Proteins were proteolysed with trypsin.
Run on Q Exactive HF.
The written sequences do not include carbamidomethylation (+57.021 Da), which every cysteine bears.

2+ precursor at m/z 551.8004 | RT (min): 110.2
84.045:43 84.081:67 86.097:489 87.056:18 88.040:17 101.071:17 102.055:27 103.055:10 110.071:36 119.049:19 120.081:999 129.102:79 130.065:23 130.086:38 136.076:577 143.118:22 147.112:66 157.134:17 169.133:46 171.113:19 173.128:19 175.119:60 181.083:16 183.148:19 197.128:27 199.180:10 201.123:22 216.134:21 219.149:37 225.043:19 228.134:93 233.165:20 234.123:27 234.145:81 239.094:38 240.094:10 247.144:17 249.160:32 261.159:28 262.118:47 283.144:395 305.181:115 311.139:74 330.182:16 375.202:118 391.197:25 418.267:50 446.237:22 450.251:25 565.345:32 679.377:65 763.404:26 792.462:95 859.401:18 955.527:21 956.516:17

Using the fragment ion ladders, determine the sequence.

The precursor appears at m/z 551.8004 with charge 2+; its neutral mass is 1101.586 Da.

y ladder from the C-terminus, baseline water + proton = 19.018:
y1 147.112: +128.094 = K
y2 234.145: +87.033 = S
y3 305.181: +71.036 = A
y4 418.267: +113.086 = L/I
y6 679.377: +261.110 = a gap, perhaps F + N
y7 792.462: +113.085 = L/I
y8 955.527: +163.065 = Y
Taking the last y ion from MH+ leaves 147.07 = F

From these steps alone: FYL{261.110}LASK. Leu and Ile weigh the same, so both are written L.

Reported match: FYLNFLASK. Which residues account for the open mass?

261.110 = NF (calculated 261.111)
Total: 1101.586 Da calculated, 1101.586 Da from the precursor.

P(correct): 0.99
Peak annotations: 84.081 immonium K-NH3 | 86.097 immonium L/I | 87.056 immonium N | 120.081 immonium F | 129.102 y1-H2O | 130.086 y1-NH3 | 136.076 immonium Y | 147.112 y1 | 201.123 y4-NH3++ | 216.134 y2-H2O | 228.134 int(LN) | 233.165 int(FL-CO) | 234.123 int(NF-CO) | 234.145 y2 | 261.159 int(FL) | 262.118 int(NF) | 283.144 a2 | 305.181 y3 | 311.139 b2 | 375.202 int(LNF) | 391.197 int(YLN) | 418.267 y4 | 446.237 int(NFLA) | 679.377 y6 | 792.462 y7 | 955.527 y8